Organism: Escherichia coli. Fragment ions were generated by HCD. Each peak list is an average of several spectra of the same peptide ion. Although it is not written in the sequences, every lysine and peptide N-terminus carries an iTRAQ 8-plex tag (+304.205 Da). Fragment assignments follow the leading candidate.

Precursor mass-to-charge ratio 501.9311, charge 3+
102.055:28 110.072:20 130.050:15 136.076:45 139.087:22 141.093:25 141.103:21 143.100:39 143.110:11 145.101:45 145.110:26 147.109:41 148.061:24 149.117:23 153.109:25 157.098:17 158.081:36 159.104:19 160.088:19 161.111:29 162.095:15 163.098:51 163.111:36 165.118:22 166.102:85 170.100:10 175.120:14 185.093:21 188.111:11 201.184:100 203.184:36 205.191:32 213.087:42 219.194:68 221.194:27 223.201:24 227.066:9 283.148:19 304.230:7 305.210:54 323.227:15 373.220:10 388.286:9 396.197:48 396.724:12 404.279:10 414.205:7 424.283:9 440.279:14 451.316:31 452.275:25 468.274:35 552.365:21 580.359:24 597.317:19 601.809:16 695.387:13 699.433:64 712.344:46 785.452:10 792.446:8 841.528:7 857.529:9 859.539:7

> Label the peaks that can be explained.
ion	m/z
immonium E	102.055
y1-H2O+	130.050
immonium Y	136.076
y1+	148.061
intact tag	305.210
y4++	396.724
a1+	440.279
b1+	468.274
y2+	580.359
b2+	597.317
y3+	695.387
b3+	712.344
y4+	792.446

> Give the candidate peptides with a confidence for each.
1. YEDPDKE, 0.99

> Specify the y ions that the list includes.
y1, y2, y3 and y4.

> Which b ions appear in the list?
b1, b2 and b3.

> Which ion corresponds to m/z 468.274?
Identity of m/z 468.274: b1+ - the first residue (Y), charge 1+.

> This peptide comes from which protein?
Uncharacterized protein YaiA (yaiA, P0AAN5), residues 57 to 63.